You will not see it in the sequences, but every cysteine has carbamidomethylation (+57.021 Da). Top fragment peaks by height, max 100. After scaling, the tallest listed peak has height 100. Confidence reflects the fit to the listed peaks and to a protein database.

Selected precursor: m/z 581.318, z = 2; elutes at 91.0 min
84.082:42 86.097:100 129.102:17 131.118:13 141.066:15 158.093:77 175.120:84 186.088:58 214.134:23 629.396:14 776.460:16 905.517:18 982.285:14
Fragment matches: L/I immonium at 86.10 | y1 at 175.12 | a2 at 158.09 | b2 at 186.09 | y7 at 905.52 | y6 at 776.46 | y5 at 629.40
Top candidate: NAAEFLLLDR
Probability: 99%
Molecular formula: C52H84N14O16 | Matched intensity: 75% | Bond coverage: 5 of 9 | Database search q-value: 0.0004 | Precursor neutral mass: 1160.621 Da | Order not shown by the fragments: N1-A2, L6-D9

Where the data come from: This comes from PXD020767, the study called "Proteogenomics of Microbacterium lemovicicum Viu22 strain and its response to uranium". The sample was taken from Microbacterium sp. LEw-1055. Experimental condition: strain: Viu22. enzyme=trypsin. MS used: Q Exactive HF.